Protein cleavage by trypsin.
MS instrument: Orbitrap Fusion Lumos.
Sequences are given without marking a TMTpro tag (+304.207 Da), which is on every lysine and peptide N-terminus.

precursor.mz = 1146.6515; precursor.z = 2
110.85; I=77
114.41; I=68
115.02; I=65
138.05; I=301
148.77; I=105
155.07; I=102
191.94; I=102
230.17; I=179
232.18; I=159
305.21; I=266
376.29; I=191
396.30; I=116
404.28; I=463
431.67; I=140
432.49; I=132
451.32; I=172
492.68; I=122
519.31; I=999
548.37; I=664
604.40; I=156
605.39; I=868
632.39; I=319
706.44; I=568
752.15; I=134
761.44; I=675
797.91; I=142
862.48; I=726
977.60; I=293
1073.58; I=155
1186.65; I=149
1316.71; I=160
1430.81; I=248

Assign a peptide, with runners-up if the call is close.
VDIETPNLEGTLTGPK 99%

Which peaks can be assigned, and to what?
519.31 (b2), 605.39 (y3), 862.48 (b5), 761.44 (b4), 548.37 (y2), 706.44 (y4), 404.28 (b1), 632.39 (b3), 977.60 (y7), 305.21 (intact tag), 1430.81 (y11), 376.29 (a1), 451.32 (y1), 604.40 (a3), 1073.58 (b7)

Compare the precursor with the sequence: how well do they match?
We calculate m/z 1146.6508, so the error is +0.6 ppm.